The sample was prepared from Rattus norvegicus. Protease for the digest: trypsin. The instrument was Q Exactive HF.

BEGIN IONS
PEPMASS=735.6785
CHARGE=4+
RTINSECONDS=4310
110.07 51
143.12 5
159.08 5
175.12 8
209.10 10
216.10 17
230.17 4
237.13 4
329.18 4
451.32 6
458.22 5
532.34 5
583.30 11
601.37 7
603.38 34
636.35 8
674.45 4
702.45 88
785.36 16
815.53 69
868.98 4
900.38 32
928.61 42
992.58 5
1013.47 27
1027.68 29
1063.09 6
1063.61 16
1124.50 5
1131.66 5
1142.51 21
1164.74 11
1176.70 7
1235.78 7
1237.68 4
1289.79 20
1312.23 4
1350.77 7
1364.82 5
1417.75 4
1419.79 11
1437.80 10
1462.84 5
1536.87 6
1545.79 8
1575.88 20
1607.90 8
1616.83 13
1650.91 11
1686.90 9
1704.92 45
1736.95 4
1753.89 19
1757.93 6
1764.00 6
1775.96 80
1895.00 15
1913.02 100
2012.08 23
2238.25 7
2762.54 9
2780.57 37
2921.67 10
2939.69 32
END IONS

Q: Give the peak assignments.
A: 175.12 y1 +R | 992.58 y5 | 1063.61 y6 +A | 1176.70 y7 +I | 1289.79 y8 +L | 1575.88 y11 +NGD | 1704.92 y12 +E | 1775.96 y13 +A | 1913.02 y14 +H | 2012.08 y15 +V | 1063.09 y16 2+ +L | 2238.25 y17 +I | 532.34 b3 +[TMTpro]-GLG | 603.38 b4 +A | 702.45 b5 +V | 815.53 b6 +I | 928.61 b7 +L | 1027.68 b8 +V | 1164.74 b9 +H | 1235.78 b10 +A | 1364.82 b11 +E | 1650.91 b14 +NGD | 1764.00 b15 +L | 1686.90 y12-H2O | 1757.93 y13-H2O | 1895.00 y14-H2O | 674.45 a5 | 2939.69 precursor | 209.10 internal HA | 237.13 internal VH | 110.07 immonium H

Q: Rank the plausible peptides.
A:
#1 [TMTpro]-GLGAVILVHAENGDLIAQEQK[TMTpro]R (confidence 0.99)

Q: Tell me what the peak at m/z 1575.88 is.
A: m/z 1575.88 represents y11, namely the last 11 residues (NGDLIAQEQKR), charge 1+.